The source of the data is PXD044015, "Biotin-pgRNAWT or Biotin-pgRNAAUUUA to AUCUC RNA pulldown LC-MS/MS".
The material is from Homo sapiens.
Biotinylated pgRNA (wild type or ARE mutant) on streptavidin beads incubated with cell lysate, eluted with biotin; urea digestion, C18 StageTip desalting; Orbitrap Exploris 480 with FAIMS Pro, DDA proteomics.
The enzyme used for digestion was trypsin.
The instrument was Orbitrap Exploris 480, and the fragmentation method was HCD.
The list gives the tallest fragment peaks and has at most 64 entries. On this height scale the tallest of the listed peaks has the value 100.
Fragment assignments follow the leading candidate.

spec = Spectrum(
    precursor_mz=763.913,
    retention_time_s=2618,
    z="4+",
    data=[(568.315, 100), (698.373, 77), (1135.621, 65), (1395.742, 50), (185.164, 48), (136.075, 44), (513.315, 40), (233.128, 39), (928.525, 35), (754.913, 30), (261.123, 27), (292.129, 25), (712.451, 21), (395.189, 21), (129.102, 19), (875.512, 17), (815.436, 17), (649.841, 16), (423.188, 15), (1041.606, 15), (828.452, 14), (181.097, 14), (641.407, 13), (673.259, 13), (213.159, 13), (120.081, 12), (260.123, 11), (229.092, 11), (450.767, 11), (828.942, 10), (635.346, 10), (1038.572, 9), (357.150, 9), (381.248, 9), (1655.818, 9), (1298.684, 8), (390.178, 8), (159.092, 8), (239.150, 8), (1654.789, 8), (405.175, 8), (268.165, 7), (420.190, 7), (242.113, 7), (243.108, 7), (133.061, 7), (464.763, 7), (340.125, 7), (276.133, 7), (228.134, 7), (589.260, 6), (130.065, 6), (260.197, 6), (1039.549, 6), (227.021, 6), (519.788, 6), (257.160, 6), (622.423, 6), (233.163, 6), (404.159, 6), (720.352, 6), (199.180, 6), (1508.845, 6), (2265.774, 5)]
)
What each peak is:
120.081 immonium F
136.075 immonium Y
228.134 int. IN
229.092 int. NN
233.128 int. PY-CO
243.108 int. NQ
257.160 y5 2+
261.123 int. PY
268.165 int. PVA
276.133 int. QF
292.129 b2
357.150 int. NNQ
381.248 int. PVAL
390.178 int. NQF
420.190 b3
464.763 b8 2+
513.315 y5
519.788 y9 2+
568.315 y10 2+
635.346 b11 2+
641.407 y6
649.841 y11 2+
698.373 y12 2+
712.451 y7
754.913 y13 2+
815.436 b7
828.452 y14 2+
875.512 y8
928.525 b8
1038.572 y9
1041.606 b9
1135.621 y10
1298.684 y11
1395.742 y12
Shortlist:
* YQQKPVALINNQFLPYPYYAKPAAVR (99%)
PTMs: none; Elemental formula: C146H218N36O36; Calculated mass: 3051.6334 Da; Share of listed intensity explained: 72%; Bonds covered: 16 of 25; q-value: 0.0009; Protein match: Kappa-casein (CSN3, P02668); Protein positions: 64-89; Protein's organism: Bos taurus; Measured neutral mass: 3051.623 Da; Cleavage: one end was not made by the enzyme